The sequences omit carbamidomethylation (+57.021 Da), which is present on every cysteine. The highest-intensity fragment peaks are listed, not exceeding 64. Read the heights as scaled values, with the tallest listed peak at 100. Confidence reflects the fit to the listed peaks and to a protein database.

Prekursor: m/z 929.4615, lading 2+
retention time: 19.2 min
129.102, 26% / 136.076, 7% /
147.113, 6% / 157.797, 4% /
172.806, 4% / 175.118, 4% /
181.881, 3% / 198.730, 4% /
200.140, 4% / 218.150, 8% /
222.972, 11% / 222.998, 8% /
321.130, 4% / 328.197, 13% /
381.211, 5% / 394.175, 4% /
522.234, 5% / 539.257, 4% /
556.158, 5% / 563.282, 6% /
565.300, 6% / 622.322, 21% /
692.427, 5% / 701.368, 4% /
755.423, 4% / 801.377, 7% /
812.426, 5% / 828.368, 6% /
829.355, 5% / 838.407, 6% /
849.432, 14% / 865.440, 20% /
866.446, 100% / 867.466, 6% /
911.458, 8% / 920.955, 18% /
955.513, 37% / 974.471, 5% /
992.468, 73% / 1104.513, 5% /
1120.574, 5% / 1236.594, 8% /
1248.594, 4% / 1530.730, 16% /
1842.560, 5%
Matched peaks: b8 (866.45), y10 (992.47), y1-H2O (129.10), y6 (622.32), prec-NH3²⁺ (920.96), y15 (1530.73), b8-NH3 (849.43), b3 (328.20), y2 (218.15), b12 (1236.59), imm. Y (136.08), y5 (565.30), y1 (147.11), y8 (838.41), y3 (381.21), y10-H2O (974.47), y12 (1248.59), b2 (200.14)
What it could be:
- KAQGPQQQPGSEGPSYAK | 0.99
Chemical formula: C79H124N24O28 | Monoisotopic mass: 1856.9017 Da | Bond coverage: 10 of 17

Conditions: The sample derives from Homo sapiens. The sample: material: liver tissue; method: LC-MS/MS, Q Exactive HF. Precursors were fragmented using HCD.